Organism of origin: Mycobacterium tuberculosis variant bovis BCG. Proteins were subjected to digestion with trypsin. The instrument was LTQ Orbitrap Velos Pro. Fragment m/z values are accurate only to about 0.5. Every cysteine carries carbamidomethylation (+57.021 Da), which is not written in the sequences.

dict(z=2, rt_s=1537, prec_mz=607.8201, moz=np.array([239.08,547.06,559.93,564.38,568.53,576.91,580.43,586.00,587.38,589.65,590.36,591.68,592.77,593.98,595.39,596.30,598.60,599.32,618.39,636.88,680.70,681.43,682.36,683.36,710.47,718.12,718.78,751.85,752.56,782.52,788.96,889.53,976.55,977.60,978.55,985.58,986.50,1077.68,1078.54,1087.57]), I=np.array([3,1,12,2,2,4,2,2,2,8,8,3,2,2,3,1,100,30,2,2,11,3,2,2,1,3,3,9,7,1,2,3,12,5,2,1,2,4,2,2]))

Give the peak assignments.
598.60 parent-H2O^2+; 976.55 y9; 977.60 y9 isotope; 1077.68 y10; 239.08 b2; 889.53 y8; 1078.54 y10 isotope

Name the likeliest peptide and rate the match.
HTSGTLACLVR - confident

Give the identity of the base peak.
Ion: parent-H2O^2+. m/z: 598.60. Corresponds to the whole peptide after loss of water.

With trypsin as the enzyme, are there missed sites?
It has none.

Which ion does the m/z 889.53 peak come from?
What appears at m/z 889.53 is y8, namely the last 8 residues (GTLACLVR), charge 1+.